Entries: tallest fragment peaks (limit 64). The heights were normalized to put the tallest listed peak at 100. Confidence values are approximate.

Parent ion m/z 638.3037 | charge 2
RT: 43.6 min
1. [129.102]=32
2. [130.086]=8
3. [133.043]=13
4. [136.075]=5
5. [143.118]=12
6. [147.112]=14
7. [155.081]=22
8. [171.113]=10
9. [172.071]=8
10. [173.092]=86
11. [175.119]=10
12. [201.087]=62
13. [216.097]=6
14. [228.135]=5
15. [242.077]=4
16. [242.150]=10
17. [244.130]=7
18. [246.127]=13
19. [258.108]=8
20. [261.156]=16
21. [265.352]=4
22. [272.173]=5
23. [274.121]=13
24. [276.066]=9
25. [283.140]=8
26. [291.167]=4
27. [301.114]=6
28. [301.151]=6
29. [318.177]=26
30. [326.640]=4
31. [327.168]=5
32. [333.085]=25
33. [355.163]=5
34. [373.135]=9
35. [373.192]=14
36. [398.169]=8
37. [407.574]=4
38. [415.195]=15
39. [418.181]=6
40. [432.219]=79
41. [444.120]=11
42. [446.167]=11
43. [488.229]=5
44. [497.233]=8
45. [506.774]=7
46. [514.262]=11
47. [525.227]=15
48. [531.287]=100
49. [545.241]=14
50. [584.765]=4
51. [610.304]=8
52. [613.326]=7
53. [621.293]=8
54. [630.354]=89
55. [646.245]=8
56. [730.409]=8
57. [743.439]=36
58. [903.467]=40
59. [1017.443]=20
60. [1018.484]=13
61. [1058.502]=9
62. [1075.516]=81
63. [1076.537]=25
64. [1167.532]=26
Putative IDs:
  AEGDC(+57.02)LVVNGNK (secure)
Theoretical neutral mass: 1274.5925 Da
Order not fixed by the main ion series: A1-E2
Peak assignments: [(147.112, "y1"), (261.156, "y2"), (318.177, "y3"), (432.219, "y4"), (531.287, "y5"), (630.354, "y6"), (743.439, "y7"), (903.467, "y8"), (1075.516, "y10"), (201.087, "b2"), (258.108, "b3"), (373.135, "b4"), (646.245, "b6"), (129.102, "y1-18"), (130.086, "y1-17"), (244.130, "y2-17"), (301.151, "y3-17"), (415.195, "y4-17"), (514.262, "y5-17"), (613.326, "y6-17"), (173.092, "a2"), (172.071, "internal NG"), (246.127, "internal C(+57.02)L-28"), (274.121, "internal C(+57.02)L"), (276.066, "internal DC(+57.02)"), (333.085, "internal GDC(+57.02)"), (373.192, "internal C(+57.02)LV"), (446.167, "internal GDC(+57.02)L"), (133.043, "imm. C(cam)")]

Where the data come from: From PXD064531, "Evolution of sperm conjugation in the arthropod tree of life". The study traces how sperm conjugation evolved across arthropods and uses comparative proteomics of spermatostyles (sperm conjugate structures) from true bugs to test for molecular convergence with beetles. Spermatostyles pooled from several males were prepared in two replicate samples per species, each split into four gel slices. Conditions of this sample: organism: Cuerna striata; material: spermatostyles (pooled from several males); extract: SDS-PAGE gel slice, in-gel tryptic digest; fraction: gel slice 3. The digest was prepared with trypsin. The measurements were made on Orbitrap Fusion Lumos.